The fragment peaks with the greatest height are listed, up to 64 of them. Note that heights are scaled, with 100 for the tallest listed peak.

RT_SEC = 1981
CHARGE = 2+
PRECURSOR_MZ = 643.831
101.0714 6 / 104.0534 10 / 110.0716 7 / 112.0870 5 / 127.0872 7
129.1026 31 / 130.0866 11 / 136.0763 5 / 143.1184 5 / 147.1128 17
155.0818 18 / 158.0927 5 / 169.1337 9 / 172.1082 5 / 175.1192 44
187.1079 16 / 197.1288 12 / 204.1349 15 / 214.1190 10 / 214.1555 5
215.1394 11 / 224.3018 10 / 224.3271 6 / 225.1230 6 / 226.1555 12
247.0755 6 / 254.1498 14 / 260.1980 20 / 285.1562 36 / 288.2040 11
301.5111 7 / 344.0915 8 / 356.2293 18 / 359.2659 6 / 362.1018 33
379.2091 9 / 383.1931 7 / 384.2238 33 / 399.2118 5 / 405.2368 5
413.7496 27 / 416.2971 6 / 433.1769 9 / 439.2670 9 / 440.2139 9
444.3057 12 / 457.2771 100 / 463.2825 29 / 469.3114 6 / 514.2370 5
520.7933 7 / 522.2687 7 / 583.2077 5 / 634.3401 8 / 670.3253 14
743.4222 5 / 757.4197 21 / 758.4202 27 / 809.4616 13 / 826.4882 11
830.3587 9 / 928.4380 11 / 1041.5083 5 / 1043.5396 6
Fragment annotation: 104.0534 (immonium M); 112.0870 (immonium R-NH3); 158.0927 (y1-NH3); 175.1192 (y1); 247.0755 (b2); 344.0915 (b3-H2O); 362.1018 (b3); 383.1931 (internal-PVAD); 405.2368 (y7-NH3 2+); 413.7496 (y7 2+); 444.3057 (y3); 463.2825 (y8 2+); 520.7933 (y9 2+); 809.4616 (y7-NH3); 826.4882 (y7)
Ranked matches: {"MDDVPVADIRR": "98%"}
Mods: none; Elemental formula: C53H91N17O18S; Share of listed intensity explained: 26%; Bond coverage: 5 of 10; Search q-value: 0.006; Protein: ATP synthase subunit alpha (atpA, A0ABY6IC07); Location: 457-467; Taxon: Streptomyces peucetius; Measured neutral mass: 1285.647 Da

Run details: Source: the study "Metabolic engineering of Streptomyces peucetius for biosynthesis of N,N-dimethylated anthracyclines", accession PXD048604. Taxonomy: Streptomyces peucetius subsp. caesius. Proteins were subjected to digestion with trypsin. Note that the data were acquired on Q Exactive HF with HCD fragmentation.